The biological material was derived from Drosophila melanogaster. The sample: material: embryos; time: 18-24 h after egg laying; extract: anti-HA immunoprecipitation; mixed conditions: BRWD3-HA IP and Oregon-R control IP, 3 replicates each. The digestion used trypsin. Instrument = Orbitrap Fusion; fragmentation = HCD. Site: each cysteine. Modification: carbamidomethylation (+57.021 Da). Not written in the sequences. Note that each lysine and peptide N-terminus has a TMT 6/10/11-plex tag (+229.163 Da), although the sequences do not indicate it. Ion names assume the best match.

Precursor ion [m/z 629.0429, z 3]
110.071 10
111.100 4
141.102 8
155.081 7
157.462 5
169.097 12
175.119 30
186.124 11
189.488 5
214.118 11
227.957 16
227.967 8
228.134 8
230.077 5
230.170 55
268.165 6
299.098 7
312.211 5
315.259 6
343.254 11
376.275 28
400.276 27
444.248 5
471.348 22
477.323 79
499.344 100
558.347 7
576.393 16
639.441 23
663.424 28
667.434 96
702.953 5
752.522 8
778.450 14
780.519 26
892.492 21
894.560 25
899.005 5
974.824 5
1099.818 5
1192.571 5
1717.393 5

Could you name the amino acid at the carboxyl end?
The residue is lysine (K).

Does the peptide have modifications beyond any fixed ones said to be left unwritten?
Nope.

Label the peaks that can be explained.
141.102 internal-PA-CO, 169.097 internal-PA, 186.124 internal-NV-CO, 214.118 internal-NV, 228.134 internal-IN, 230.077 internal-ND, 230.170 tag ion, 268.165 internal-VPA, 315.259 a1, 343.254 b1, 376.275 y1, 400.276 b2, 471.348 a3, 477.323 y2, 499.344 b3, 576.393 y3, 639.441 a5, 663.424 y4, 667.434 b5, 752.522 a6, 778.450 y5, 780.519 b6, 892.492 y6, 894.560 b7

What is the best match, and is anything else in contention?
  LGVPAINVNDSVTK 0.99

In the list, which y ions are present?
y1, y2, y3, y4, y5 and y6.

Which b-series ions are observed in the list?
b1, b2, b3, b5, b6 and b7.

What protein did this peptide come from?
Adenosylhomocysteinase (Ahcy, Q27580), residues 173 to 186.